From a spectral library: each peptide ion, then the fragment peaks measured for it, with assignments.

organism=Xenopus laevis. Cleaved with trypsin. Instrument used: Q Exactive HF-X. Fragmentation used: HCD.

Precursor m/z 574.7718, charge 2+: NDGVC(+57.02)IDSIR
(110.071) 7.77
(120.081) 16.58
(129.102) 14.39
(130.086) 3.74
(133.043) 9.31 = imm C(cam)
(136.075) 7.64
(143.045) 2.19
(147.113) 5.14
(157.060) 2.73
(158.092) 1.82 = y1-NH3+
(167.045) 2.20
(175.119) 14.88 = y1+
(184.072) 9.85
(185.056) 4.82
(201.123) 1.90 = int(SI)
(202.082) 11.81 = a2+
(212.066) 3.47 = b2-H2O+
(213.050) 4.86 = b2-NH3+
(213.765) 5.12
(213.778) 2.90
(219.149) 4.43
(226.118) 3.01
(228.061) 1.73
(230.077) 58.54 = b2+
(244.129) 2.43
(246.127) 5.91
(249.098) 2.01
(252.109) 2.10
(254.113) 4.09
(267.108) 2.51
(269.088) 2.21 = b3-H2O+
(270.072) 7.42 = b3-NH3+
(282.108) 2.16
(287.098) 35.11 = b3+
(294.180) 2.32
(298.139) 1.84
(301.646) 3.08
(317.127) 1.88 = int(GVC(+57.02))
(322.150) 2.77
(323.134) 3.44
(324.119) 1.80
(340.162) 5.69
(341.145) 3.65
(358.172) 6.22 = a4+
(375.234) 21.77 = y3+
(382.191) 4.81 = y6++
(386.166) 3.11 = b4+
(389.147) 2.97 = int(C(+57.02)ID)
(430.228) 2.25
(476.180) 1.71 = int(C(+57.02)IDS)
(490.261) 21.88 = y4+
(557.271) 3.02
(603.345) 24.73 = y5+
(738.426) 2.77
(744.441) 2.52
(745.364) 3.58 = y6-H2O+
(746.351) 3.22 = y6-NH3+
(763.375) 100.00 = y6+
(836.448) 2.83
(862.442) 10.08 = y7+
(893.466) 2.73
(919.464) 34.86 = y8+
(1034.492) 4.25 = y9+
(1044.475) 17.54
Reliability: almost certain

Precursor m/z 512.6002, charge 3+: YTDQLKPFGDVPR
(101.071) 10.97 = imm Q
(110.071) 6.23
(115.087) 8.96
(116.017) 4.97
(120.081) 10.17 = imm F
(129.102) 38.16
(130.065) 9.82
(133.043) 26.54
(136.076) 100.00 = imm Y
(143.082) 15.27
(147.113) 7.45
(162.022) 13.71
(174.160) 4.51
(175.119) 8.21 = y1+
(179.049) 80.76
(182.081) 5.30
(186.087) 5.53
(192.102) 18.35
(200.140) 12.45
(211.144) 5.89
(213.714) 5.62
(213.727) 5.10
(219.043) 5.58
(225.098) 4.42
(228.135) 6.51
(237.123) 17.53 = a2+
(242.187) 6.71
(244.093) 17.97
(255.145) 5.47 = y2-NH3+
(257.124) 61.18
(262.086) 6.46
(265.118) 7.98 = b2+
(272.171) 6.64 = y2+
(278.114) 9.30
(280.096) 72.17
(301.631) 5.82
(325.187) 6.37
(338.183) 7.87
(342.213) 23.88
(345.140) 10.63 = int(TDQ)
(349.186) 5.65
(353.182) 6.63
(361.150) 6.45
(370.208) 22.71
(371.240) 15.34 = y3+
(379.161) 16.69
(394.208) 5.45 = y7++
(424.256) 7.00
(425.151) 6.48
(443.158) 5.22
(458.257) 4.72 = y8++
(482.169) 5.58
(518.281) 5.38
(532.325) 7.52
(539.192) 17.15
(543.288) 5.99 = y5+
(557.201) 5.11
(631.365) 6.16
(638.260) 9.03
(656.271) 5.24
(686.865) 4.82 = y12++
(690.357) 5.05 = y6+
(787.409) 57.57 = y7+
(915.506) 8.04 = y8+
Reliability: almost certain

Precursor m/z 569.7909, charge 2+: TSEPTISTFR
(101.071) 21.51
(102.055) 14.87 = imm E
(103.055) 3.14
(110.072) 20.06
(120.081) 100.00 = imm F
(129.102) 19.48
(133.043) 9.67
(136.076) 24.16
(147.113) 5.24
(161.092) 4.33 = a2+
(167.118) 6.03
(169.134) 12.21
(171.077) 9.41 = b2-H2O+
(175.119) 7.95 = y1+
(178.065) 3.91
(183.113) 7.46
(189.087) 4.50 = b2+
(197.129) 6.31
(199.071) 3.79
(201.123) 13.00
(203.103) 3.43
(214.021) 3.42
(229.119) 16.71
(233.129) 10.44
(235.119) 8.28
(237.124) 13.62
(239.114) 4.15
(245.077) 3.10
(251.103) 24.49
(261.123) 3.27
(275.125) 6.49
(288.203) 4.41
(289.097) 4.53
(300.119) 4.43 = b3-H2O+
(411.229) 5.38 = y7++
(416.173) 3.11
(457.168) 3.58
(490.277) 3.25
(491.199) 5.53
(504.697) 4.61
(510.267) 9.09 = y4+
(512.685) 3.15
(513.211) 7.39
(523.221) 7.57
(554.727) 6.29
(559.720) 3.43
(610.245) 3.53
(617.253) 6.00
(623.351) 5.46 = y5+
(634.220) 3.10
(652.788) 5.05
(688.297) 5.32
(719.316) 3.44
(724.402) 5.65 = y6+
(736.271) 3.42
(736.824) 8.42
(747.305) 4.57
(821.365) 10.30
(821.456) 21.52 = y7+
(849.360) 3.11
(950.494) 3.15 = y8+
(1008.385) 3.55
(1109.489) 3.79
(1136.444) 9.59
Reliability: almost certain